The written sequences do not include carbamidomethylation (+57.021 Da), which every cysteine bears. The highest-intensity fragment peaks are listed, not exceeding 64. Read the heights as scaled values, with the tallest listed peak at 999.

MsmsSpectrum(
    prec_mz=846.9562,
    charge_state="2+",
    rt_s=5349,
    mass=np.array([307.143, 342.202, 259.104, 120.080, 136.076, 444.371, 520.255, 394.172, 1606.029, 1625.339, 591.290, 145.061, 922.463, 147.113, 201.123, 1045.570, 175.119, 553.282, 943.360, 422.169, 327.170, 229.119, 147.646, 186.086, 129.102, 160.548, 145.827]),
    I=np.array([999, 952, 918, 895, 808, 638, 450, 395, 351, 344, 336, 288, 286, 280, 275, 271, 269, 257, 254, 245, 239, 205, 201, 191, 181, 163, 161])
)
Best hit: SGNYLIDLLLANVCK
Confidence: 0.99
Close rivals: -
Chemical formula: C75H125N19O23S; Cleavages seen: 8 of 14; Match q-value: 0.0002; Precursor neutral mass: 1691.898 Da; Order not shown by the fragments: S1-G2, D7-L10, N12-V13
Marked peaks: y1-H2O = 129.102 | Imm-Y = 136.076 | b2 = 145.061 | y1 = 147.113 | internal AN = 186.086 | internal ID-CO = 201.123 | internal ID = 229.119 | b3 = 259.104 | y2 = 307.143 | internal LID = 342.202 | a4 = 394.172 | b4 = 422.169 | y4 = 520.255 | y5 = 591.290 | y9 = 1045.570

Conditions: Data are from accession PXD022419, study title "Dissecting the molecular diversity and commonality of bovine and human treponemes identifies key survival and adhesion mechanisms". Peptides were produced with trypsin as the protease. Acquisition was done on Q Exactive.